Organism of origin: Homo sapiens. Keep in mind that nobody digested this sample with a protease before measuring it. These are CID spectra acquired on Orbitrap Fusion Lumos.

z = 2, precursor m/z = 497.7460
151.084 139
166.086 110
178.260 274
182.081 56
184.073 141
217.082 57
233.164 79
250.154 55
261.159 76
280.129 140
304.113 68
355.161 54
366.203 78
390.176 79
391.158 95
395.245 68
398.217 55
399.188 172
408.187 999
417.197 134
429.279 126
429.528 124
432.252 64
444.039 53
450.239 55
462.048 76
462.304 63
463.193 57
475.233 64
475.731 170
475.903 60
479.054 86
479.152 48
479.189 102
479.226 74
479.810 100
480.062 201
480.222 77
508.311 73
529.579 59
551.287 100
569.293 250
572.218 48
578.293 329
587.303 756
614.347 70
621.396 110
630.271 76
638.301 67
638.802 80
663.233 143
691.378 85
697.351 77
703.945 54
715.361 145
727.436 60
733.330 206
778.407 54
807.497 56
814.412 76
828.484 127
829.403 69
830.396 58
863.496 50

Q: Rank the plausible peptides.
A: SESIGLQNF
Probability correct: 99%

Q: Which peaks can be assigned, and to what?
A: 408.19 [y3] | 587.30 [b6] | 578.29 [y5] | 569.29 [b6-18] | 399.19 [b4-18] | 715.36 [b7] | 280.13 [y2] | 417.20 [b4] | 166.09 [y1] | 391.16 [y3-17] | 691.38 [y6] | 390.18 [y3-18] | 697.35 [b7-18] | 829.40 [b8] | 304.11 [b3] | 217.08 [b2] | 778.41 [y7]
Another precursor seems to contribute: GESVLKLTF (2+, m/z 497.28): 508.31 [y4] | 614.35 [b6] | 621.40 [y5] | 727.44 [b7] | 807.50 [y7] | 828.48 [b8]